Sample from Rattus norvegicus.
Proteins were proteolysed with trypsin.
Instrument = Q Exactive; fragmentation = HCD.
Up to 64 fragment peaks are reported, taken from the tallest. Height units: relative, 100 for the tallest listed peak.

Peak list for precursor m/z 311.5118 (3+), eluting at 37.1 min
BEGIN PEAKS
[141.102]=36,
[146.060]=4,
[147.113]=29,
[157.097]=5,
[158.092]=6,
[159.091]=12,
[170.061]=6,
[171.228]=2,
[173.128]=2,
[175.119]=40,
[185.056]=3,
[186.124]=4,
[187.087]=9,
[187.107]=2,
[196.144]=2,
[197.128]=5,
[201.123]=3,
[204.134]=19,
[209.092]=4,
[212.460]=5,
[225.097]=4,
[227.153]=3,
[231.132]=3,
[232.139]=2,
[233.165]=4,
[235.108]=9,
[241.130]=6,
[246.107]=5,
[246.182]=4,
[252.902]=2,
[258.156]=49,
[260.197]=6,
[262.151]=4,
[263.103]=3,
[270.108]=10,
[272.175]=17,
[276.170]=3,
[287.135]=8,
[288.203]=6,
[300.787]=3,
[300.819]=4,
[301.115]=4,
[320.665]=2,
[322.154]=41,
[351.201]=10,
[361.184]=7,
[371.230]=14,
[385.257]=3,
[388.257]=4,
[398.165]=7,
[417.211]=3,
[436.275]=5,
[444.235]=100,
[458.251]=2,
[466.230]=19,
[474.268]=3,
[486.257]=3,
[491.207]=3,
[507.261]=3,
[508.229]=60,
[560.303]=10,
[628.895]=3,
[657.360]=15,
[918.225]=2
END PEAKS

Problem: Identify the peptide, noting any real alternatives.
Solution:
1. FKPGDQIK: good

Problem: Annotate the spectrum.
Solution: y1 = 147.11, y2 = 260.20, b2 = 276.17, y6-NH3++ = 320.67, y3-NH3 = 371.23, y3 = 388.26, y4-NH3 = 486.26, y5 = 560.30, y6 = 657.36

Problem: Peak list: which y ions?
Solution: y1, y2, y3, y5 and y6.